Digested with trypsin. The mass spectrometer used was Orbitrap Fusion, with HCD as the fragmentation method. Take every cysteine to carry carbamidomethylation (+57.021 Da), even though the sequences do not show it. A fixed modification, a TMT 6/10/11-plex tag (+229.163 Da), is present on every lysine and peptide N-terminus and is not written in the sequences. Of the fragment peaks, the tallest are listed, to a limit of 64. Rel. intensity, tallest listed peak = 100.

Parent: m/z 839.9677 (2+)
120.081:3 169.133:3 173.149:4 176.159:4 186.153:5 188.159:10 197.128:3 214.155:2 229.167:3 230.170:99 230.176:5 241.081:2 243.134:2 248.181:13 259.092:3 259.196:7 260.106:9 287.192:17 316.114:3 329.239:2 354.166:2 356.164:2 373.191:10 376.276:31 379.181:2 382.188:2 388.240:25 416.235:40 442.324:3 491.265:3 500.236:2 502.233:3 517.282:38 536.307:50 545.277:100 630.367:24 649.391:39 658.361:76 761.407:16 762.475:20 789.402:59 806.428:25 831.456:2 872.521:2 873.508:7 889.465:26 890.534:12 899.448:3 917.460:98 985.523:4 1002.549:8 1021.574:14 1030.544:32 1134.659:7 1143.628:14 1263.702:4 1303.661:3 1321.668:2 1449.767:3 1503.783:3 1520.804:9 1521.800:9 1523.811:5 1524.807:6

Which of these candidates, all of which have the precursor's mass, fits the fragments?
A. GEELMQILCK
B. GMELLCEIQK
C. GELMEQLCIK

Option A: GEELMQILCK.

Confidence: 99%
Fragment matches: 376.276 = y1, 536.307 = y2, 649.391 = y3, 762.475 = y4, 890.534 = y5, 1021.574 = y6, 1134.659 = y7, 1263.702 = y8, 287.192 = b1, 416.235 = b2, 545.277 = b3, 658.361 = b4, 789.402 = b5, 917.460 = b6, 1030.544 = b7, 1143.628 = b8, 1303.661 = b9, 873.508 = y5-NH3, 899.448 = b6-H2O, 259.196 = a1, 388.240 = a2, 517.282 = a3, 630.367 = a4, 761.407 = a5, 889.465 = a6, 1002.549 = a7, 831.456 = precursor-NH3++, 241.081 = int EE-H2O, 243.134 = int EL, 259.092 = int EE, 260.106 = int MQ, 373.191 = int LMQ, 502.233 = int ELMQ, 230.170 = cleaved tag